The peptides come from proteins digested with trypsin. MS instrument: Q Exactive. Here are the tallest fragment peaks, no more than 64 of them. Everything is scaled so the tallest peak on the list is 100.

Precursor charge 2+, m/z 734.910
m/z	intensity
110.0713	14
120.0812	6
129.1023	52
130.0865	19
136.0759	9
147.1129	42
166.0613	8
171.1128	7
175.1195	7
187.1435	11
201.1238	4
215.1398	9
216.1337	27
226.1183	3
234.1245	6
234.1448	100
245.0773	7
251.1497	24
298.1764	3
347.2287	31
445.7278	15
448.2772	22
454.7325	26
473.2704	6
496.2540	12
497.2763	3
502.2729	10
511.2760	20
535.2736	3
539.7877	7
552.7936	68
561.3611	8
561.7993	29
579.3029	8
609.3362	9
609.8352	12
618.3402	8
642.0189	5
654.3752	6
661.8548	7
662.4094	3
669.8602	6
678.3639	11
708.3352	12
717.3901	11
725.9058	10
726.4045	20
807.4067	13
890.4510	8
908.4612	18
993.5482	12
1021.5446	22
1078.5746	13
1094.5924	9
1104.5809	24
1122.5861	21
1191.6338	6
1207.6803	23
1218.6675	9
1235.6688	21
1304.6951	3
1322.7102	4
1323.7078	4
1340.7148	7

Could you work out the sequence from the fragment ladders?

In neutral form, the 2+ precursor at m/z 734.910 has a mass of 1467.805 Da.

Start at 19.018 (water plus a proton) and follow the y series from the C-terminus:
y1 147.1129: +128.0951 = K
y2 234.1448: +87.0319 = S
y3 347.2287: +113.0839 = L/I
y4 448.2772: +101.0485 = T
y5 561.3611: +113.0839 = L/I
y6 662.4094: +101.0483 = T
y? 1218.6675: +556.2581 = a gap that this step does not resolve
MH+ exceeds the last y ion by 250.15, corresponding to a gap that fits H + L/I (order open)

b-ion ladder, read starting at the N-terminus, from a single proton (1.007):
b2 251.1497: +250.1424 = a gap that fits H + L/I (order open)
b? 579.3029: +328.1532 = a gap that this step does not resolve
b? 708.3352: +129.0323 = E
b? 807.4067: +99.0715 = V
b? 908.4612: +101.0545 = T
b? 1021.5446: +113.0834 = L/I
b? 1122.5861: +101.0415 = T
b? 1235.6688: +113.0827 = L/I
b? 1322.7102: +87.0414 = S
MH+ minus water minus the last b ion: 128.09 = K

The steps fix [gap 250.1424][gap 328.1532]EVTLTLSK, where a mass stands for residues that they leave open. Read L as L or I.

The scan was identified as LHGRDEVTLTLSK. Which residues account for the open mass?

250.1424 Da is LH, whose residues add up to 250.143.
328.1532 Da is GRD, whose residues add up to 328.150.
Peptide mass: 1467.805 Da (calculated).

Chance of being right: 0.99
Identified fragments: 110.07 [imm H], 129.10 [y1-H2O], 130.09 [y1-NH3], 147.11 [y1], 187.14 [internal-TL-CO], 201.12 [internal-VT], 215.14 [internal-TL], 216.13 [y2-H2O], 234.14 [y2], 245.08 [internal-DE], 251.15 [b2], 347.23 [y3], 445.73 [b8-H2O^2], 448.28 [y4], 454.73 [b8^2], 502.27 [b9-H2O^2], 511.28 [b9^2], 552.79 [b10-H2O^2], 561.36 [y5], 561.80 [b10^2], 579.30 [b5], 609.34 [b11-H2O^2], 609.84 [y11^2], 618.34 [b11^2], 661.85 [b12^2], 662.41 [y6], 669.86 [y12-NH3^2], 678.36 [y12^2], 708.34 [b6], 725.91 [p-H2O^2], 726.40 [p-NH3^2], 807.41 [b7], 890.45 [b8-H2O], 908.46 [b8], 993.55 [a9], 1021.54 [b9], 1094.59 [a10], 1104.58 [b10-H2O], 1122.59 [b10], 1207.68 [a11], 1218.67 [y11], 1235.67 [b11], 1304.70 [b12-H2O], 1322.71 [b12], 1323.71 [b12 13C]